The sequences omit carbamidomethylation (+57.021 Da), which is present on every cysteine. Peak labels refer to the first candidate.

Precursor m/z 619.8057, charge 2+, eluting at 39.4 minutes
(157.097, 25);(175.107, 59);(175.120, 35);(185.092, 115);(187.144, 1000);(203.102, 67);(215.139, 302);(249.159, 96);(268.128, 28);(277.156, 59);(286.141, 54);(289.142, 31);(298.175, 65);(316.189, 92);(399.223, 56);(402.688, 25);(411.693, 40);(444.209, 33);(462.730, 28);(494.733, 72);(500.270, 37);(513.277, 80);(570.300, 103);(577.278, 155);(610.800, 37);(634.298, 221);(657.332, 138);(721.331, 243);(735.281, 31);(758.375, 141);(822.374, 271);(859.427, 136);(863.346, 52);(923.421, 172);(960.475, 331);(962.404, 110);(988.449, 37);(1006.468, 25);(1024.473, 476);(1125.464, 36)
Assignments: 187.144 (a2), 1024.473 (y10), 960.475 (y10-CH4SO), 215.139 (b2), 822.374 (y8), 721.331 (y7), 634.298 (y6), 923.421 (y9), 577.278 (y5), 758.375 (y8-CH4SO), 657.332 (y7-CH4SO), 859.427 (y9-CH4SO), 185.092 (internal-TT-H2O), 570.300 (y6-CH4SO), 316.189 (b3), 513.277 (y5-CH4SO), 203.102 (internal-TT), 298.175 (b3-H2O), 175.107 (internal-TT-CO), 399.223 (b4-H2O), 411.693 (y8^2), 610.800 (precursor-H2O^2), 500.270 (b5-H2O), 175.120 (y1), 402.688 (y8-H2O^2), 1006.468 (y10-H2O)
Sequence: TITTTSGPGTM(+15.99)R - 98%
Modifications: oxidation on M11
Chemical formula: C49H87N15O20S
Monoisotopic mass: 1237.5973 Da
Bond coverage: 7 of 11
Source protein: Ferredoxin oxidoreductase alpha subunit (forA1, O67254)
Residues: 104-115
Protein's organism: Aquifex aeolicus
Order not fixed by the main ion series: T1-I2, P8-M11

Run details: The sample material stems from Aquifex aeolicus. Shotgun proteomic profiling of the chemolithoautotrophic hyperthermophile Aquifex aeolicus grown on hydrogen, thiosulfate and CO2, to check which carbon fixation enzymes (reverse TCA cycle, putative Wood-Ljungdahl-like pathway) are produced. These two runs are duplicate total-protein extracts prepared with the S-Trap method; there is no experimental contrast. Peptides were generated by digestion with trypsin. Instrument: Q Exactive, HCD.